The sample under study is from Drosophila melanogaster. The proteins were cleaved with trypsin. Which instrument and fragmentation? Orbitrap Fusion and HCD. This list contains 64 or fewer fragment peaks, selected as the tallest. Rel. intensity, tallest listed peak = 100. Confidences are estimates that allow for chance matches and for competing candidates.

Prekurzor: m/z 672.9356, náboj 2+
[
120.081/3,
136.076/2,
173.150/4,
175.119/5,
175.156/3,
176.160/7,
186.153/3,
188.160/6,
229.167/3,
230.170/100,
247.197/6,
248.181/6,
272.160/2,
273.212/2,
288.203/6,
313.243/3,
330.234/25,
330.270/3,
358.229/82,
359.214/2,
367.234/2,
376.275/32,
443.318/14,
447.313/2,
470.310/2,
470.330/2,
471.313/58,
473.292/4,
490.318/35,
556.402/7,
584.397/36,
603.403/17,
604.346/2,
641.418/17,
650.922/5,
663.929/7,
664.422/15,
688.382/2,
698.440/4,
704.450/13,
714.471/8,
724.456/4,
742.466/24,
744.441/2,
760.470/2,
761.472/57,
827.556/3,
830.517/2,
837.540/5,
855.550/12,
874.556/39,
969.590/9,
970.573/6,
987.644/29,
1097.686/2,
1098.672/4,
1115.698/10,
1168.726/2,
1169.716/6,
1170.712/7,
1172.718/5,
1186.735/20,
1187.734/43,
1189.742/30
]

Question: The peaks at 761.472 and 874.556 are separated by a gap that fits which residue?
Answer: The observed gap, 113.084, agrees with the residue mass of leucine or isoleucine (L/I), 113.084.

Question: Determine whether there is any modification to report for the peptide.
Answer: Yes, the peptide is modified: a TMT 6/10/11-plex tag on the N-terminus and a TMT 6/10/11-plex tag on K8.

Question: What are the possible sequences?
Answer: {"(tmt)-QLLGTINK(tmt)": 0.99}

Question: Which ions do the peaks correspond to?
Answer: y1 (376.275); y2 (490.318); y3 (603.403); y4 (704.450); y5 (761.472); y6 (874.556); y7 (987.644); b1 (358.229); b2 (471.313); b3 (584.397); b4 (641.418); b5 (742.466); b6 (855.550); b7 (969.590); y2-NH3 (473.292); y5-NH3 (744.441); b5-H2O (724.456); b6-H2O (837.540); a1 (330.234); a2 (443.318); a3 (556.402); a5 (714.471); a6 (827.556); p-H2O++ (663.929); p-NH3++ (664.422); int. LGT (272.160); cleaved tag (230.170)

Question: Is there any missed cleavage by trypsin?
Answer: No.

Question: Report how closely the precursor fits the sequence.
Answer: Theoretical m/z = 672.9344, thus error = +1.8 ppm.